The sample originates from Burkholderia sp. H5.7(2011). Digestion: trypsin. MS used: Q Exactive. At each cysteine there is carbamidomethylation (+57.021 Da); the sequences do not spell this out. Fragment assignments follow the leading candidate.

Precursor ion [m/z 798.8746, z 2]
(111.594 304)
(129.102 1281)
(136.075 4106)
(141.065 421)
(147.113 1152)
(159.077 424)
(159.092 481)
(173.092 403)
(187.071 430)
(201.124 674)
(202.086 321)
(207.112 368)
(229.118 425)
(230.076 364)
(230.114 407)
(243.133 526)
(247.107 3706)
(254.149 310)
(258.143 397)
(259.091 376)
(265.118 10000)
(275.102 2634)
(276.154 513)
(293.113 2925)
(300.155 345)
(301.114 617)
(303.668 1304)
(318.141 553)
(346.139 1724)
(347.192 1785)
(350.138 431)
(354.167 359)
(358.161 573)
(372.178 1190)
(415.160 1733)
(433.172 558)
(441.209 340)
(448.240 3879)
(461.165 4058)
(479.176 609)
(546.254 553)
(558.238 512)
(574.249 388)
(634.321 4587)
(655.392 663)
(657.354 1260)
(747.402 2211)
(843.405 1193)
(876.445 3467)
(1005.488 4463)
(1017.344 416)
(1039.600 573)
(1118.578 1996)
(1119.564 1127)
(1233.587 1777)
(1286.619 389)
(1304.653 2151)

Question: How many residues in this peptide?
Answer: 13 amino acid residues.

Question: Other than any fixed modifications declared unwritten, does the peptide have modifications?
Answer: No reportable modification.

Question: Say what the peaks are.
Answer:
y_1 +K: 147.113
y_2 +E: 276.154
y_3 +A: 347.192
y_4 +T: 448.240
y_5 +W: 634.321
y_6 +I: 747.402
y_7 +E: 876.445
y_8 +E: 1005.488
y_9 +L: 1118.578
y_10 +D: 1233.587
b_2 +EY: 293.113
b_4 +AD: 479.176
y_1-H2O: 129.102
y_2-H2O: 258.143
y_11-H2O: 1286.619
b_2-H2O: 275.102
b_3-H2O: 346.139
b_4-H2O: 461.165
b_5-H2O: 574.249
a_2: 265.118
int AD-CO: 159.077
int TA: 173.092
int AD: 187.071
int DL-CO: 201.124
int DL: 229.118
int LE: 243.133
int EE: 259.091
int ADL: 300.155
int LEE-H2O: 354.167
int DLE: 358.161
int LEE: 372.178
imm(Y): 136.075
imm(W): 159.092

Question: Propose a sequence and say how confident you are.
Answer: EYADLEEIWTAEK
Estimated probability: 99%

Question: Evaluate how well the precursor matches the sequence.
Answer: Error -0.5 ppm vs. calculated m/z 798.8750.